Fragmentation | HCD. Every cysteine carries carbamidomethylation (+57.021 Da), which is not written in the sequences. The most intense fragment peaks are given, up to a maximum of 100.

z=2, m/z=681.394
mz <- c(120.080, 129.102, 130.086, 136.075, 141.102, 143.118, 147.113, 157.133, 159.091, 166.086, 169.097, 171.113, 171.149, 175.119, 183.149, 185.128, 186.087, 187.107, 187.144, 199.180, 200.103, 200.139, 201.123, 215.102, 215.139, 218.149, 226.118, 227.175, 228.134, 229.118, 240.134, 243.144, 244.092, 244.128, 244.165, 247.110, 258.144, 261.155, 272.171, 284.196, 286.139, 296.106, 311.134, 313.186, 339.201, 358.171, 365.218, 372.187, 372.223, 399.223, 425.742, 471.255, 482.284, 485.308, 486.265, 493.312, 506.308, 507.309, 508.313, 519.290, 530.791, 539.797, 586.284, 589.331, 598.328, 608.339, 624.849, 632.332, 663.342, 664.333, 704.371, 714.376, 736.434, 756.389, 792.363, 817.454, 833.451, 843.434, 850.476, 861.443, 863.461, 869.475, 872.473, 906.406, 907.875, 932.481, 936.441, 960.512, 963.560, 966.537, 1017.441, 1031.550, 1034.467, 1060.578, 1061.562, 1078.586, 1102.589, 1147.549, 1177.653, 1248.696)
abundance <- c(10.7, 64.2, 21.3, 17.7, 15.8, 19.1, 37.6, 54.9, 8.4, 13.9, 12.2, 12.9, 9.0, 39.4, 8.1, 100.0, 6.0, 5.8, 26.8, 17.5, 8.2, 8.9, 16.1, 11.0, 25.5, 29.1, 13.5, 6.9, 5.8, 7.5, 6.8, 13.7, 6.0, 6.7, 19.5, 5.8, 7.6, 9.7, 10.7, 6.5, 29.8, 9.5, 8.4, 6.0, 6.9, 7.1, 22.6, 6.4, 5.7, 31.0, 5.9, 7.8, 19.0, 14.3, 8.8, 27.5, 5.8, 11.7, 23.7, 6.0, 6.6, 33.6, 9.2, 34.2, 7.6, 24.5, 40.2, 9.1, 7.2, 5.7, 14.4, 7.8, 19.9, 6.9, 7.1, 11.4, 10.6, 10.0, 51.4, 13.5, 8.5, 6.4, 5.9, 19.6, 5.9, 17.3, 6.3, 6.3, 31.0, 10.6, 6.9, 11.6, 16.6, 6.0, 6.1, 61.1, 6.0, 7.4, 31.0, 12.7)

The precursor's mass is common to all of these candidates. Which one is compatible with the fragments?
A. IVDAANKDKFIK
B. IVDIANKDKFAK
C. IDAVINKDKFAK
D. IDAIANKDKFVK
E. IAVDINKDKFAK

Answer: E
The matched b and y ions number 8 for A, 11 for B, 15 for C, 6 for D and 20 for E.

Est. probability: 0.99
Interpreted peaks: 120.080 -> imm(F); 129.102 -> y(1)-H2O; 130.086 -> y(1)-NH3; 143.118 -> int AV-CO; 147.113 -> y(1); 157.133 -> a(2); 171.113 -> int AV; 185.128 -> b(2); 187.107 -> int VD-CO; 200.139 -> y(2)-H2O; 201.123 -> y(2)-NH3; 215.102 -> int VD; 218.149 -> y(2); 228.134 -> int IN; 229.118 -> int DI; 243.144 -> int NK; 244.128 -> int KD; 284.196 -> b(3); 286.139 -> int AVD; 358.171 -> int NKD; 365.218 -> y(3); 372.223 -> int KDK; 399.223 -> b(4); 425.742 -> y(7) 2+; 471.255 -> int DINK; 482.284 -> y(8) 2+; 486.265 -> int NKDK; 493.312 -> y(4); 519.290 -> int KDKF; 530.791 -> y(9)-H2O 2+; 539.797 -> y(9) 2+; 589.331 -> y(10) 2+; 608.339 -> y(5); 624.849 -> y(11) 2+; 736.434 -> y(6); 833.451 -> y(7)-NH3; 850.476 -> y(7); 869.475 -> b(8); 963.560 -> y(8); 1060.578 -> y(9)-H2O; 1061.562 -> y(9)-NH3; 1078.586 -> y(9); 1177.653 -> y(10); 1248.696 -> y(11)